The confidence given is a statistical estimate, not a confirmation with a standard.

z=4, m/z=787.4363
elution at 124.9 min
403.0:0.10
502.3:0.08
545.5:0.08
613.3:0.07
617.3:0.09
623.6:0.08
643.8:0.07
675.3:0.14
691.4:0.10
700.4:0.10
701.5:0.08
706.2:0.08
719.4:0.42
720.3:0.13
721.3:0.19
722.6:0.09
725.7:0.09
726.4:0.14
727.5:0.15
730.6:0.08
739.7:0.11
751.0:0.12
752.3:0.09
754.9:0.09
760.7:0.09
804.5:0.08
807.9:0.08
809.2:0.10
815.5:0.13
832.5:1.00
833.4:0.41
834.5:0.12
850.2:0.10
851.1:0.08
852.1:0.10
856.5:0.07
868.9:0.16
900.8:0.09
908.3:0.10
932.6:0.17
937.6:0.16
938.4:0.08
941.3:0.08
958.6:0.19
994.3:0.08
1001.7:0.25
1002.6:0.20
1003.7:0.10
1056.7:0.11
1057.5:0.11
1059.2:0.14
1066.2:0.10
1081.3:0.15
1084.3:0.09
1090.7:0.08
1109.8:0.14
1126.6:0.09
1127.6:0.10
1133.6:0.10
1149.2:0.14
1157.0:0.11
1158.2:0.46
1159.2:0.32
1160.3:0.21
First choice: AGLLHNILPSQSTDLHHSVGTELLSLVYK[Label:2H(4)] (prob. 0.90)
Modified residues: a SILAC label on K29
Chemical formula: C141H224[2H]4N38O43
Monoisotopic mass: 3145.7074 Da
Precursor error: +2.8 ppm
Cleavages seen: 8 of 28
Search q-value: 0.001
From protein: DNA-dependent protein kinase catalytic subunit (PRKDC, P78527)
Taxon: Homo sapiens
Order not fixed by the main ion series: A1-I7, Q11-S12, D14-L23, S25-K29
Peak assignments:
403.0:0.10 <unassigned>
502.3:0.08 <unassigned>
545.5:0.08 <unassigned>
613.3:0.07 <y5>
617.3:0.09 <unassigned>
623.6:0.08 <unassigned>
643.8:0.07 <unassigned>
675.3:0.14 <unassigned>
691.4:0.10 <unassigned>
700.4:0.10 <unassigned>
701.5:0.08 <unassigned>
706.2:0.08 <unassigned>
719.4:0.42 <b7>
720.3:0.13 <b7 iso1>
721.3:0.19 <unassigned>
722.6:0.09 <unassigned>
725.7:0.09 <unassigned>
726.4:0.14 <y6>
727.5:0.15 <unassigned>
730.6:0.08 <unassigned>
739.7:0.11 <unassigned>
751.0:0.12 <unassigned>
752.3:0.09 <unassigned>
754.9:0.09 <unassigned>
760.7:0.09 <unassigned>
804.5:0.08 <unassigned>
807.9:0.08 <unassigned>
809.2:0.10 <unassigned>
815.5:0.13 <b8-NH3>
832.5:1.00 <b8>
833.4:0.41 <b8 iso1>
834.5:0.12 <unassigned>
850.2:0.10 <unassigned>
851.1:0.08 <unassigned>
852.1:0.10 <unassigned>
856.5:0.07 <unassigned>
868.9:0.16 <unassigned>
900.8:0.09 <unassigned>
908.3:0.10 <y16 2+>
932.6:0.17 <unassigned>
937.6:0.16 <unassigned>
938.4:0.08 <unassigned>
941.3:0.08 <unassigned>
958.6:0.19 <y17 2+>
994.3:0.08 <unassigned>
1001.7:0.25 <unassigned>
1002.6:0.20 <unassigned>
1003.7:0.10 <unassigned>
1056.7:0.11 <unassigned>
1057.5:0.11 <unassigned>
1059.2:0.14 <unassigned>
1066.2:0.10 <y19 2+>
1081.3:0.15 <unassigned>
1084.3:0.09 <unassigned>
1090.7:0.08 <unassigned>
1109.8:0.14 <y20 2+>
1126.6:0.09 <y10 or b11-H2O>
1127.6:0.10 <b11-NH3>
1133.6:0.10 <unassigned>
1149.2:0.14 <unassigned>
1157.0:0.11 <unassigned>
1158.2:0.46 <y21 2+>
1159.2:0.32 <unassigned>
1160.3:0.21 <unassigned>

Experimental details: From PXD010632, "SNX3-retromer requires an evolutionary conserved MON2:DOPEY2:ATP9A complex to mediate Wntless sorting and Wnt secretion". The sample originates from Homo sapiens. Sample conditions: strain: RPE-1; material: cell lysate; extract: GFP nanotrap immunoprecipitation; silac channels: GFP (light), GFP-SNX3 (medium), GFP-SNX12 (heavy). The proteins were cleaved with trypsin. Instrument: LTQ Orbitrap Velos, CID. Expect fragment mass errors of up to 0.5 m/z.